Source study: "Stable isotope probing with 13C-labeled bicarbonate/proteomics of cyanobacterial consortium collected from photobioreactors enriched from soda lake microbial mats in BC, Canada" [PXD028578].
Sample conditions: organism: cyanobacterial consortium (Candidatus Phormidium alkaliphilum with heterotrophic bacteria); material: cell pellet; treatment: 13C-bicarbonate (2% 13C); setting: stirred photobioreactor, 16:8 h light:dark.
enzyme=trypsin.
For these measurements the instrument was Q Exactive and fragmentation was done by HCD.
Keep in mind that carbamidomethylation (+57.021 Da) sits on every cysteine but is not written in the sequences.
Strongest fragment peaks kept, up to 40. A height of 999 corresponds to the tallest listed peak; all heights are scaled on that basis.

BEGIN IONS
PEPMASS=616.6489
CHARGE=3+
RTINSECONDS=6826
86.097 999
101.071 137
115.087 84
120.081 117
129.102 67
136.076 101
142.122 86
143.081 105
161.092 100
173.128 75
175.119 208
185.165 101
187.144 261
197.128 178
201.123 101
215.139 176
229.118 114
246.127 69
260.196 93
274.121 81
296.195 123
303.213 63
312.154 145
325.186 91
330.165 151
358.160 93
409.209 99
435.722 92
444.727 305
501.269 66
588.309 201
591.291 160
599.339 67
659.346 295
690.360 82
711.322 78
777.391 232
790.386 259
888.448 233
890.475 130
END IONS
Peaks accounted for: 303.21 y2+ +RK, 711.32 y11++, 215.14 b2+ +LT, 129.10 y1-H2O+, 197.13 b2-H2O+, 296.20 b3-H2O+, 187.14 a2+, 86.10 immonium L/I, 136.08 immonium Y
Potential peptides:
1. LTVICLDDYHSLDRK - low